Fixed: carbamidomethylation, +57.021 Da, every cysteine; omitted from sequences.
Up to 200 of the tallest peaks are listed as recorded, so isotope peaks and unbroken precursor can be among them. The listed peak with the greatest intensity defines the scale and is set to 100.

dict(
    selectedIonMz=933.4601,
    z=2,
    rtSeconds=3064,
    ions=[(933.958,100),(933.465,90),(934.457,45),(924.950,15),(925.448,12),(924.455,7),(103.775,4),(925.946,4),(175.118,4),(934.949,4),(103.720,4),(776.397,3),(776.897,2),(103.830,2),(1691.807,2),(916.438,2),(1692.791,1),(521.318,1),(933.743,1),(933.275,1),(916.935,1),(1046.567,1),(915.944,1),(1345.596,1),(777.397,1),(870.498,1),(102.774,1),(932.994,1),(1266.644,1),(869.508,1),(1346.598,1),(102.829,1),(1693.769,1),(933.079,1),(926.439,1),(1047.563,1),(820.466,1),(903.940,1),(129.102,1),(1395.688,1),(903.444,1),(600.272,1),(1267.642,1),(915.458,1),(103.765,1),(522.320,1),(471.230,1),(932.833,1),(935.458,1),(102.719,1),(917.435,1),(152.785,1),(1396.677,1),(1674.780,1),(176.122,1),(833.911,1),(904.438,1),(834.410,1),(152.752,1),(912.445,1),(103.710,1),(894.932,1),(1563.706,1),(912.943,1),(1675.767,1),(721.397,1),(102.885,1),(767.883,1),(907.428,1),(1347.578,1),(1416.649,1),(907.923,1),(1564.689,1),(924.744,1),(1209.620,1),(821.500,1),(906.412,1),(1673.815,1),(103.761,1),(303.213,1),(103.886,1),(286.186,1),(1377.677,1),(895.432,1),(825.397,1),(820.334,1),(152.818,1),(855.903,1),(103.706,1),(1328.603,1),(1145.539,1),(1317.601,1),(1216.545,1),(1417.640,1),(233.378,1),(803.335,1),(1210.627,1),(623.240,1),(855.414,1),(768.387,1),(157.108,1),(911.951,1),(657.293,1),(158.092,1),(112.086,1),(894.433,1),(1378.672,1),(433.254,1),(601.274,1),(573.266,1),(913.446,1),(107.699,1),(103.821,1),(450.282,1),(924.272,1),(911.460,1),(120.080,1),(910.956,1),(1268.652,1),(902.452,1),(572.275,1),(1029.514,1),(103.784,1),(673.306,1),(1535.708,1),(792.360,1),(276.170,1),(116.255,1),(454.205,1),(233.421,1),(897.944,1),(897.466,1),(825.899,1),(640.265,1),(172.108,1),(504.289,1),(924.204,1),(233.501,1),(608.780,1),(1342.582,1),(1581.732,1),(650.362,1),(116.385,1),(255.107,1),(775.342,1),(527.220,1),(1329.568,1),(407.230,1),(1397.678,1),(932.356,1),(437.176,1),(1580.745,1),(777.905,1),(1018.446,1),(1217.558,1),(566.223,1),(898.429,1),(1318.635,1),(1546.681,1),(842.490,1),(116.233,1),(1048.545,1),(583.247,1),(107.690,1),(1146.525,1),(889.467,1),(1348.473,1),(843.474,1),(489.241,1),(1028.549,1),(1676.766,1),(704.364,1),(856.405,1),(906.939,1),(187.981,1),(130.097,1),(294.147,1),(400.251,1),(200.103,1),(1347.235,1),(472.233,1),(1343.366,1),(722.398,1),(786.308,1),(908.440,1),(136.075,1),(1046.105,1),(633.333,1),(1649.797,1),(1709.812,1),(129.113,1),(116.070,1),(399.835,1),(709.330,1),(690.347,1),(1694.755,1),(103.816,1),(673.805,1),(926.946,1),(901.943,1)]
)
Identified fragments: y1 = 175.118, y2 = 303.213, y3 = 450.282, y4 = 521.318, y5 = 650.362, y6 = 721.397, y7 = 820.466, y9 = 1046.567, y10 = 1209.620, y11 = 1266.644, y12 = 1395.688, y13++ = 776.397, y14++ = 833.911, b2 = 200.103, b4 = 471.230, b5 = 600.272, b6 = 657.293, b10++ = 573.266, b11++ = 608.780, b12 = 1345.596, b12++ = 673.306, b13 = 1416.649, b14 = 1563.706, b15 = 1691.807, y1-H2O = 157.108, y1-NH3 = 158.092, y2-NH3 = 286.186, y3-NH3 = 433.254, y4-NH3 = 504.289, y5-NH3 = 633.333, y9-H2O = 1028.549, y12-H2O = 1377.677, y13-NH3++ = 767.883, y14-NH3 = 1649.797, y14-NH3++ = 825.397, b4-NH3 = 454.205, b5-NH3 = 583.247, b6-NH3 = 640.265, b7-NH3 = 803.335, b14-NH3 = 1546.681, b15-NH3 = 1674.780, a2 = 172.108, a5 = 572.275, a12 = 1317.601, a14 = 1535.708, parent-H2O++ = 924.455, parent-NH3++ = 924.950, parent++ = 933.465, FK internal = 276.170, R-NH3 immonium = 112.086, F immonium = 120.080, R immonium = 129.113, Y immonium = 136.075, y1 13C = 176.122, b4 13C = 472.233, y4 13C = 522.320, b5 13C = 601.274, b12++ 13C = 673.805, y6 13C = 722.398, y13-NH3++ 13C = 768.387, y13++ 13C = 776.897, y13++ 13C2 = 777.397, y13++ 13C3 = 777.905, y14-NH3++ 13C = 825.899, y14++ 13C = 834.410, parent-NH3++ 13C = 925.448, parent-NH3++ 13C2 = 925.946, parent-NH3++ 13C3 = 926.439, parent++ 13C = 933.958, parent++ 13C2 = 934.457, y9 13C = 1047.563, y10 13C = 1210.627, y11 13C = 1267.642, y11 13C2 = 1268.652, b12 13C = 1346.598, y12-H2O 13C = 1378.672, b13 13C = 1417.640
Proposed peptide: QADREGYPEVAEAFKR (confident)
Modified residues: none
Precursor error: -0.6 ppm
Matched intensity: 89%
Measured neutral mass: 1864.906 Da

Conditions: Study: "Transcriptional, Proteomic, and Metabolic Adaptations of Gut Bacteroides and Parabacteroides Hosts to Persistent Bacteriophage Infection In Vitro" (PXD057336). The study asks how gut Bacteroides and Parabacteroides hosts adapt to persistent phage infection (crAss-like and other phages), allowing phage and host to coexist. Four phage-host pairs were serially co-cultured with phage, or without phage as controls, for 5 days in FAB medium, with 4 biological replicates each. Cell pellets and culture supernatants were collected at mid-log phase on day 5 for proteomics. The sample was digested using trypsin. Tandem mass spectra were obtained on Orbitrap Exploris 480 by means of HCD fragmentation.